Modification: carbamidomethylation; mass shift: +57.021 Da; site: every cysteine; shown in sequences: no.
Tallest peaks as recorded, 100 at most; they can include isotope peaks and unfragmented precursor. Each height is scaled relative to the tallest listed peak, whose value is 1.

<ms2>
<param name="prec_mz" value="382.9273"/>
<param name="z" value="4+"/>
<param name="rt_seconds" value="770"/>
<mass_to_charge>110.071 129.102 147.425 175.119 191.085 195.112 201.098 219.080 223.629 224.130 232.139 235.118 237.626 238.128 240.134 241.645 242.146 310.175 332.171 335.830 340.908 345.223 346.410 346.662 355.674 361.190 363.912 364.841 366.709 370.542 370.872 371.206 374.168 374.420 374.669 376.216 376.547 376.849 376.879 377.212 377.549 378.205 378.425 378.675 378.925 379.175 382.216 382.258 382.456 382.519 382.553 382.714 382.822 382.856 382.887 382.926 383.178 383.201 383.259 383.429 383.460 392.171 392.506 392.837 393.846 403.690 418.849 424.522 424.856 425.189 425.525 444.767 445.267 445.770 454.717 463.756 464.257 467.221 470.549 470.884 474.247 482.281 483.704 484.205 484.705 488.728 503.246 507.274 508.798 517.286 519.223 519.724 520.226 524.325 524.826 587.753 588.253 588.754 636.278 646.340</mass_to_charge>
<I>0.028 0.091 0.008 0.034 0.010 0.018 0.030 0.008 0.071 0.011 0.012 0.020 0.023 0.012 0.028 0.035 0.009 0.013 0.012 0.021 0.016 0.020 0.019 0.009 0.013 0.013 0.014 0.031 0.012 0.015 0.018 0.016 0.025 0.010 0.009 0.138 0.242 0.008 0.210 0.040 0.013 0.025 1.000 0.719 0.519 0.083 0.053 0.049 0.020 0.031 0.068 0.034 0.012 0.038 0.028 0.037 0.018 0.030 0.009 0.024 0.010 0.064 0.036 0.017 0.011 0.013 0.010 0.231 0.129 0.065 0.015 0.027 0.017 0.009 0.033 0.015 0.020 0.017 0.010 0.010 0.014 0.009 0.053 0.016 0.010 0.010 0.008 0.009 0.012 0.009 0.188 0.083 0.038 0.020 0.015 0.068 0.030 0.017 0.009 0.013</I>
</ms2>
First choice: EKPHACRWCER - 0.99
Chemical formula: C63H97N23O18S2
Share of listed intensity explained: 66%
Cleavages seen: 7 of 10
Precursor neutral mass: 1527.680 Da
Stretches of unproven order: R7-E10
Fragment annotation: 378.425 [p-H2O++++], 378.675 [p-NH3++++], 378.925 [p-NH3++++ M+1], 424.522 [y9+++], 519.223 [y7++], 424.856 [y9+++ M+1], 519.724 [y7++ M+1], 379.175 [p-NH3++++ M+2], 587.753 [y8++], 425.189 [y9+++ M+2], 392.171 [y8+++], 483.704 [y6++], 520.226 [y7++ M+2], 382.926 [p++++], 392.506 [y8+++ M+1], 175.119 [y1], 588.253 [y8++ M+1], 240.134 [b2-H2O], 110.071 [immonium H], 383.429 [p++++ M+2], 237.626 [b4-H2O++], 235.118 [internal-PH], 383.178 [p++++ M+1], 392.837 [y8+++ M+2], 588.754 [y8++ M+2], 467.221 [y10+++], 484.205 [y6++ M+1], 425.525 [y9+++ M+3], 474.247 [b4-H2O], 403.690 [y5++], 238.128 [b4-H2O++ M+1], 484.705 [y6++ M+2], 636.278 [y9++]

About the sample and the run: Sample conditions: run type: standard. Tandem mass spectra were obtained by HCD. Source: synthetic peptides.